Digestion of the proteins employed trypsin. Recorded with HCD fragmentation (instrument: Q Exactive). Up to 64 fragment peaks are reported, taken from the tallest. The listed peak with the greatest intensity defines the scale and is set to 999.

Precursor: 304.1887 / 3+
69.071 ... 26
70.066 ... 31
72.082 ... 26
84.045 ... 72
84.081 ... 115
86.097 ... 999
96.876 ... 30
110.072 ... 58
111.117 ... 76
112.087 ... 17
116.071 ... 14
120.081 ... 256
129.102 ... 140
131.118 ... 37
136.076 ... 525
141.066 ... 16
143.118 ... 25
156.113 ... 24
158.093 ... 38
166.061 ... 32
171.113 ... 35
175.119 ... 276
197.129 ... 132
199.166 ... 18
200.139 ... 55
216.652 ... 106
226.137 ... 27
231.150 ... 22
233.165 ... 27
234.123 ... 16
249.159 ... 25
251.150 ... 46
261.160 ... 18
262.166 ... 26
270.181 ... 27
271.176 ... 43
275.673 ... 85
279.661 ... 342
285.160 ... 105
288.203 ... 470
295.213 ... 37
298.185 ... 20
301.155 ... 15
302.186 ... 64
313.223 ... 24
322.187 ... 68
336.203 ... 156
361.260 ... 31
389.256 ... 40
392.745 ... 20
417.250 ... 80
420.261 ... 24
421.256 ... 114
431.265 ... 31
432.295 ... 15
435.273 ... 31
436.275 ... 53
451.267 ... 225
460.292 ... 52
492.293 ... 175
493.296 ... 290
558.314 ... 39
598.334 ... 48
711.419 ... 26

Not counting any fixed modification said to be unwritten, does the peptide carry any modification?
None.

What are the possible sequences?
AKLFYLR [firm, 99%]

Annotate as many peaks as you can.
175.12 [y1], 288.20 [y2], 451.27 [y3], 226.14 [y3(2+)], 598.33 [y4], 711.42 [y5], 420.26 [y6(2+)], 200.14 [b2], 313.22 [b3], 460.29 [b4], 158.09 [y1-NH3], 271.18 [y2-NH3], 295.21 [b3-H2O], 432.30 [a4], 298.19 [p-H2O(3+)], 233.17 [int(LF-CO)], 261.16 [int(LF)], 389.26 [int(KLF)], 84.08 [imm. K-NH3], 86.10 [imm. L/I], 112.09 [imm. R-NH3], 120.08 [imm. F], 136.08 [imm. Y]

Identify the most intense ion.
That's imm. L/I at m/z 86.097, in other words the immonium ion of leucine or isoleucine.